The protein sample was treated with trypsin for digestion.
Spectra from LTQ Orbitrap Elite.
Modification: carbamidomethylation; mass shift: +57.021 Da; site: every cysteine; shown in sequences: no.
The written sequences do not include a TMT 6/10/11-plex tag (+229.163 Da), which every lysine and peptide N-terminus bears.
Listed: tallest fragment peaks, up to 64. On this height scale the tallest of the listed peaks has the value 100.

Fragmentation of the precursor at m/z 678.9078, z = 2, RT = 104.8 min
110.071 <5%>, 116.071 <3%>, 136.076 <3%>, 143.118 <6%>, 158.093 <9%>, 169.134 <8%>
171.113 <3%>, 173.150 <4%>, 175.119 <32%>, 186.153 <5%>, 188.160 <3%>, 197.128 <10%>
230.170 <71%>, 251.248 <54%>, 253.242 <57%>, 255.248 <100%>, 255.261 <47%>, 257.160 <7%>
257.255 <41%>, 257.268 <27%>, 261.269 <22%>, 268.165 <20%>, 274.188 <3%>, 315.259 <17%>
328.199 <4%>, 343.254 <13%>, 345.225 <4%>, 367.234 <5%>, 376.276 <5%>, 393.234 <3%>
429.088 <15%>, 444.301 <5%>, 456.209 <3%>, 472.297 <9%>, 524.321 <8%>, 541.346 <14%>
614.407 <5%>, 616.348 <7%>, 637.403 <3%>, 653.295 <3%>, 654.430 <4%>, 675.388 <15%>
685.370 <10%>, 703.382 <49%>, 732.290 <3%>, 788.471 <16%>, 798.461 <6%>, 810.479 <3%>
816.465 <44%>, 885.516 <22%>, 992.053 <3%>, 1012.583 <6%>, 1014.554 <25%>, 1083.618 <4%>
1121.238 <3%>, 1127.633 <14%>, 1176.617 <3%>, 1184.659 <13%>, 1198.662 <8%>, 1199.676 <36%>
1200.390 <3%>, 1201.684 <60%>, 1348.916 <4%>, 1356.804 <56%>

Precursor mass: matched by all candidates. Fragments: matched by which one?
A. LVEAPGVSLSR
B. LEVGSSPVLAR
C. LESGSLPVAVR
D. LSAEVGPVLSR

Option C.

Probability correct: 99%
Annotation: y1 175.119, y2 274.188, y3 345.225, y5 541.346, y6 654.430, y9 885.516, y10 1014.554, b1 343.254, b2 472.297, b4 616.348, b5 703.382, b6 816.465, b8 1012.583, b9 1083.618, y1-NH3 158.093, y2-NH3 257.160, y3-NH3 328.199, y5-NH3 524.321, y6-NH3 637.403, b5-H2O 685.370, b6-H2O 798.461, a1 315.259, a5 675.388, a6 788.471, precursor 1356.804, internal PVA 268.165, internal PVAV 367.234, intact tag 230.170